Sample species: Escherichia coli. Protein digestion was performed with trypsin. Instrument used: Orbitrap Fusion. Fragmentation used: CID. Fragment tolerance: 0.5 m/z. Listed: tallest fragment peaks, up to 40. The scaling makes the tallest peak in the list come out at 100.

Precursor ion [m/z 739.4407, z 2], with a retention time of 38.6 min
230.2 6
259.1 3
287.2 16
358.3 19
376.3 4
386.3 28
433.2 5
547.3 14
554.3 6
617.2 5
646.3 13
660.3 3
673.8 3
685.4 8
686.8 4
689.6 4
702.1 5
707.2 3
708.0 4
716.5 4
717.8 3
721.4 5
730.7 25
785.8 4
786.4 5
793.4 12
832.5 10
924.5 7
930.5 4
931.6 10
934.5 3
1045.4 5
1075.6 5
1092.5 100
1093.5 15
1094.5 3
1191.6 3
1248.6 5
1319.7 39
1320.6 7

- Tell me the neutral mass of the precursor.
  Take the m/z, subtract 1.00728, multiply what remains by 2, and you get 1476.867 Da.

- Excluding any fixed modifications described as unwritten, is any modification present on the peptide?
  Yes: a TMT 6/10/11-plex tag on the N-terminus and a TMT 6/10/11-plex tag on K10.

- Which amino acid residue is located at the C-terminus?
  That is lysine (K).

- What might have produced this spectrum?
  (tmt)-GVPAMFVNGK(tmt)
Estimated confidence: 0.99

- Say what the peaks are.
  y8 = 1092.5; b2 = 386.3; parent-H2O++ = 730.7; a2 or y1-H2O = 358.3; b1 = 287.2; y8 13C = 1093.5; y3 = 547.3; y4 = 646.3; y5 = 793.4; b6 = 832.5; b7 = 931.6; b5 = 685.4; y6 = 924.5; b4 = 554.3; y2 = 433.2; y8-NH3 = 1075.6; b8 = 1045.4; y1 = 376.3; a1 = 259.1; y9 = 1191.6

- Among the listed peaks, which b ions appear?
  b1, b2, b4, b5, b6, b7 and b8.